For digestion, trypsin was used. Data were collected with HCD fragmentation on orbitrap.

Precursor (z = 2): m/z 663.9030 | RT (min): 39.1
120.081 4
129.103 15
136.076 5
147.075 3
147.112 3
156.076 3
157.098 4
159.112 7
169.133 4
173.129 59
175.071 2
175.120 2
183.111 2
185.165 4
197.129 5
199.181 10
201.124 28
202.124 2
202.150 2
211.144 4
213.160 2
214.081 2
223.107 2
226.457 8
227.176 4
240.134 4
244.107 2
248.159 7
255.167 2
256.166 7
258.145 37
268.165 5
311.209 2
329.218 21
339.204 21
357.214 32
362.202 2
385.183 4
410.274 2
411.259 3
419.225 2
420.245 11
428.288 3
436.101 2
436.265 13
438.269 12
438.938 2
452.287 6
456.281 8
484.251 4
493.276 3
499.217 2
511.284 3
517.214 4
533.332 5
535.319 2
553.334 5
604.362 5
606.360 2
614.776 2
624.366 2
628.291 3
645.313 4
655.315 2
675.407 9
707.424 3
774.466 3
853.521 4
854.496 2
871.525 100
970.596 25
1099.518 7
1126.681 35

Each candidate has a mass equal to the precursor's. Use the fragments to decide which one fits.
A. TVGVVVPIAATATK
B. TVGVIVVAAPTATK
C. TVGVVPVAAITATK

C
Matches among the b and y ions: 12 for A, 8 for B and 16 for C.

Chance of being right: 0.99
Peaks accounted for:
- 147.112: y1 +K
- 248.159: y2 +T
- 420.245: y4 +TA
- 533.332: y5 +I
- 604.362: y6 +A
- 675.407: y7 +A
- 774.466: y8 +V
- 871.525: y9 +P
- 436.265: y9^2+
- 970.596: y10 +V
- 1126.681: y12 +GV
- 201.124: b2 +TV
- 258.145: b3 +G
- 357.214: b4 +V
- 456.281: b5 +V
- 553.334: b6 +P
- 129.103: y1-H2O
- 853.521: y9-H2O
- 854.496: y9-NH3
- 183.111: b2-H2O
- 240.134: b3-H2O
- 339.204: b4-H2O
- 438.269: b5-H2O
- 535.319: b6-H2O
- 173.129: a2
- 329.218: a4
- 428.288: a5
- 157.098: internal VG
- 169.133: internal VP-CO
- 197.129: internal VP
- 256.166: internal VGV
- 268.165: internal PVA
- 452.287: internal PVAAI